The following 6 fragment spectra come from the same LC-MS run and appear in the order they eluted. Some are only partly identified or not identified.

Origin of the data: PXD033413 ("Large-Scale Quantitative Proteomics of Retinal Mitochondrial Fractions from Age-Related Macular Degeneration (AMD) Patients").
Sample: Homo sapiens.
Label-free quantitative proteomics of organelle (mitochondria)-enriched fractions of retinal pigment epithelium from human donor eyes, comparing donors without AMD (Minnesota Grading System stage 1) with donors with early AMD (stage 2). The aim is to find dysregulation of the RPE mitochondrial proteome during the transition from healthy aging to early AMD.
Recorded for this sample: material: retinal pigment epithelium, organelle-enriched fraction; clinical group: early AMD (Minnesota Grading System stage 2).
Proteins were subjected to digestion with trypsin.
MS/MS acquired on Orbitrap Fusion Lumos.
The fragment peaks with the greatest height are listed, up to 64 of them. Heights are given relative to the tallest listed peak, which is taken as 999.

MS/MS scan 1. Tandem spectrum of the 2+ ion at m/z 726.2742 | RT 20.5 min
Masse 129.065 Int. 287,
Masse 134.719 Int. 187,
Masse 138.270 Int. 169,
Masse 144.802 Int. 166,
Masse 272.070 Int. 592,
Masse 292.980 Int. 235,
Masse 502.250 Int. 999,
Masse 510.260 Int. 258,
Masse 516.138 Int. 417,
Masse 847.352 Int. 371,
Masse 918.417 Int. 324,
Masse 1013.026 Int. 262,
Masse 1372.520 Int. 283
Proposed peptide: EC(+57.02)EDASEEPEEK (prob. 90%)
Fragment annotation: y4 = 502.250 | y7 = 847.352 | y8 = 918.417 | b2-18 = 272.070 | b4-18 = 516.138

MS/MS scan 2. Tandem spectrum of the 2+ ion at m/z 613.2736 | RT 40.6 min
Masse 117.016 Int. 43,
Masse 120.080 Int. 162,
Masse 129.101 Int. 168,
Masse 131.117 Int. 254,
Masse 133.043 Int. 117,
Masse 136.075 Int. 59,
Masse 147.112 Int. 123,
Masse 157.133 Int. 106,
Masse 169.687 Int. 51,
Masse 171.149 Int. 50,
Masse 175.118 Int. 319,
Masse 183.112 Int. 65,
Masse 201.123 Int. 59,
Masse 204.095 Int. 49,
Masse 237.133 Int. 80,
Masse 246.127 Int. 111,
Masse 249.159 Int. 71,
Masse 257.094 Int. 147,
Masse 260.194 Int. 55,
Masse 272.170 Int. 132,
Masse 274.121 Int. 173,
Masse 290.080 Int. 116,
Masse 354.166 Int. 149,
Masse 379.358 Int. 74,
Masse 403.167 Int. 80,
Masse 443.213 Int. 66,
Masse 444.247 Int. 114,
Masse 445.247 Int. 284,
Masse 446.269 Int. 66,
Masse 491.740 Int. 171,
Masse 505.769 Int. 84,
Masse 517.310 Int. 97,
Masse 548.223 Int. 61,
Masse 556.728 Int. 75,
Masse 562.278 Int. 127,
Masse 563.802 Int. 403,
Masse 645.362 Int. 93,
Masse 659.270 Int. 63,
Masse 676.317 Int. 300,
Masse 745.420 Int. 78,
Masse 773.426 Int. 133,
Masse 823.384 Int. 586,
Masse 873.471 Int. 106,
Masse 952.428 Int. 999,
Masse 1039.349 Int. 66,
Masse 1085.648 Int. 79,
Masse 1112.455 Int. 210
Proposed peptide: LC(+57.02)EFNC(+57.02)NIR (prob. 99%)
Fragment annotation: y1 = 175.118 | y4 = 562.278 | y5 = 676.317 | y6 = 823.384 | y7 = 952.428 | y8 = 1112.455 | y8(2+) = 556.728 | b2 = 274.121 | b3 = 403.167 | y8-17(2+) = 548.223 | a2 = 246.127 | internal C(+57.02)E = 290.080 | immonium F = 120.080 | immonium C(cam) = 133.043

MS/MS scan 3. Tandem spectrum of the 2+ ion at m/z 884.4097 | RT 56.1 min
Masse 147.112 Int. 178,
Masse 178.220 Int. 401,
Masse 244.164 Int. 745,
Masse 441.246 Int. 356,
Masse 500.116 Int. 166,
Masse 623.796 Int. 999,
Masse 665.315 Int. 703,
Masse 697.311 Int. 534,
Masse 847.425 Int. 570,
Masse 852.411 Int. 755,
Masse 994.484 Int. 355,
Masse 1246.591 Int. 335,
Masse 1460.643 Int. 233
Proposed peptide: RVFITDDFHDM(+15.99)MPK (prob. 85%); alternatively RVFITDDFHDMM(+15.99)PK (prob. 5%)
Fragment annotation under the best match: y1 = 147.112 | y2 = 244.164 | b7 = 847.425 | b8 = 994.484 | b10 = 1246.591 | b10(2+) = 623.796 | b11(2+) = 697.311 | precursor-64(2+) = 852.411

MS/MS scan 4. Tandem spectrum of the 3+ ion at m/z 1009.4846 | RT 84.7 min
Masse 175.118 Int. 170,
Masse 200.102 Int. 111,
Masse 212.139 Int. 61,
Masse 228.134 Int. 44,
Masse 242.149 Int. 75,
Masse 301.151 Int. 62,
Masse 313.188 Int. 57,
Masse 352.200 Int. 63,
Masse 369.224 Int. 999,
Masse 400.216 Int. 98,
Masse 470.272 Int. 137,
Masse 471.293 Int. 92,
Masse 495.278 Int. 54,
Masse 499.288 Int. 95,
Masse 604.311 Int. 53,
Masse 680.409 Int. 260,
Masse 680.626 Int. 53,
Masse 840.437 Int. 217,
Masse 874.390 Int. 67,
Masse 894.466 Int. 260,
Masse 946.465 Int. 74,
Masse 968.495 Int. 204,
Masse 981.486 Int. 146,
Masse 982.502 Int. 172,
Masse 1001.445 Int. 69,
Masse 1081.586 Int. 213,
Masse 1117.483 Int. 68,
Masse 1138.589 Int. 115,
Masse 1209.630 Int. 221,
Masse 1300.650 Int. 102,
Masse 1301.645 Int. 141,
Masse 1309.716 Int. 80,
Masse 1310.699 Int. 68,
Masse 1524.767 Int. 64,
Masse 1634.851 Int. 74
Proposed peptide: VVSNVC(+57.02)EGGVDMQQSQVQLQC(+57.02)PLTPPR (prob. 90%)
Fragment annotation: y1 = 175.118 | y3 = 369.224 | y4 = 470.272 | y6 = 680.409 | y7 = 840.437 | y8 = 968.495 | y9 = 1081.586 | y10 = 1209.630 | b4 = 400.216 | b5 = 499.288 | y3-17 = 352.200 | a5 = 471.293 | internal QV = 228.134 | internal QL = 242.149 | internal VSN = 301.151

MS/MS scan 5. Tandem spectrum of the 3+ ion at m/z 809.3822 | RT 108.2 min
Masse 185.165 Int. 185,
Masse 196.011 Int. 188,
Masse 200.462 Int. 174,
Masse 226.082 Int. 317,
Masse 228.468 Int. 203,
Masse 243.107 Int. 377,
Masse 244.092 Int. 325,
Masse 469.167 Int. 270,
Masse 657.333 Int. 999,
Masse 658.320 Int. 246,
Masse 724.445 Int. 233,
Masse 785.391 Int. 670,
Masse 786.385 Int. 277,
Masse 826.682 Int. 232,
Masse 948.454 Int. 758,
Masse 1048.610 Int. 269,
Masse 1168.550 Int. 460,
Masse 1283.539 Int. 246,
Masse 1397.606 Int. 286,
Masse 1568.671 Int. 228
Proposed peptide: NQNEIIFGLNDGYYGAPFEHK (prob. 90%)
Fragment annotation: y5 = 657.333 | y7 = 785.391 | y8 = 948.454 | y12 = 1397.606 | b2 = 243.107 | b2-17 = 226.082 | b4-17 = 469.167 | internal NE = 244.092

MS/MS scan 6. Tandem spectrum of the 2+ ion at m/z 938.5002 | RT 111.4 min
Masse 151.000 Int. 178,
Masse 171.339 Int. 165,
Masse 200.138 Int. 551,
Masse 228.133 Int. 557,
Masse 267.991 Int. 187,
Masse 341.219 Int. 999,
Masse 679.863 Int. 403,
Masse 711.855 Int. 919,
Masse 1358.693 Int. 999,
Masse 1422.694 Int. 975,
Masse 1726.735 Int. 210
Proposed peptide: NLIIPPSYLTSINQM(+15.99)R (prob. 60%)
Fragment annotation: y12 = 1422.694 | y12(2+) = 711.855 | b2 = 228.133 | b3 = 341.219 | a2 = 200.138